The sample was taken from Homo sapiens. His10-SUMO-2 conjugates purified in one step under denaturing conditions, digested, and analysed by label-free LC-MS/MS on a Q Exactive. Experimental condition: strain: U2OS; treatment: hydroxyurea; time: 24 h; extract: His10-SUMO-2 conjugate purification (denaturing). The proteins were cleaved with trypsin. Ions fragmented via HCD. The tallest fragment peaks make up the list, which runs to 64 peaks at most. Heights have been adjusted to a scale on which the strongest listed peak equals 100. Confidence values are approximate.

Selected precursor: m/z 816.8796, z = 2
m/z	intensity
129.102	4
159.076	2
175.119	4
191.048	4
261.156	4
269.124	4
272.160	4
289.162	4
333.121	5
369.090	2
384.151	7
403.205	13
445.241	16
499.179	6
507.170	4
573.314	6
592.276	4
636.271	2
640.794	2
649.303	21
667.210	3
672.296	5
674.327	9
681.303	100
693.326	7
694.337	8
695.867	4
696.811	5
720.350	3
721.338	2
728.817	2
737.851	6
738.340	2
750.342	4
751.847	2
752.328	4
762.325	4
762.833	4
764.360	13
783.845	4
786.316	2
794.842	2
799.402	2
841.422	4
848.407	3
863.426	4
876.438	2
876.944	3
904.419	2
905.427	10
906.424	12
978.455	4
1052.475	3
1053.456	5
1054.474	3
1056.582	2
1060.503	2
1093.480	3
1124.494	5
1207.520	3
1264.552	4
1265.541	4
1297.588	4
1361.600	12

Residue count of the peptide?
The peptide is 17 residues long.

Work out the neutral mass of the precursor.
1631.745 Da [(m/z − 1.00728) × 2].

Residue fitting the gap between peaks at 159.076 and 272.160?
Observed 113.084, residue mass 113.084, matched to leucine or isoleucine (L/I).

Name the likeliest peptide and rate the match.
1. TGLPGNDDVATM(+15.99)PSGGK (99%)

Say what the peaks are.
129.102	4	y1-H2O
159.076	2	b2
175.119	4	?
191.048	4	?
261.156	4	y3
269.124	4	internal-PGN
272.160	4	b3
289.162	4	?
333.121	5	?
369.090	2	?
384.151	7	internal-PGND
403.205	13	?
445.241	16	y5
499.179	6	internal-PGNDD
507.170	4	?
573.314	6	?
592.276	4	y6
636.271	2	?
640.794	2	?
649.303	21	y14-CH4SO^2
667.210	3	?
672.296	5	y14-H2O^2
674.327	9	?
681.303	100	y14^2
693.326	7	y7
694.337	8	?
695.867	4	?
696.811	5	?
720.350	3	?
721.338	2	?
728.817	2	?
737.851	6	y15^2
738.340	2	?
750.342	4	?
751.847	2	?
752.328	4	b8-H2O
762.325	4	?
762.833	4	?
764.360	13	y8
783.845	4	?
786.316	2	?
794.842	2	?
799.402	2	?
841.422	4	?
848.407	3	?
863.426	4	y9
876.438	2	?
876.944	3	?
904.419	2	?
905.427	10	?
906.424	12	?
978.455	4	y10
1052.475	3	?
1053.456	5	?
1054.474	3	?
1056.582	2	?
1060.503	2	?
1093.480	3	y11
1124.494	5	?
1207.520	3	y12
1264.552	4	y13
1265.541	4	?
1297.588	4	?
1361.600	12	y14

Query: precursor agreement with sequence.
The calculated m/z equals 816.8803; accordingly, the error equals -0.9 ppm.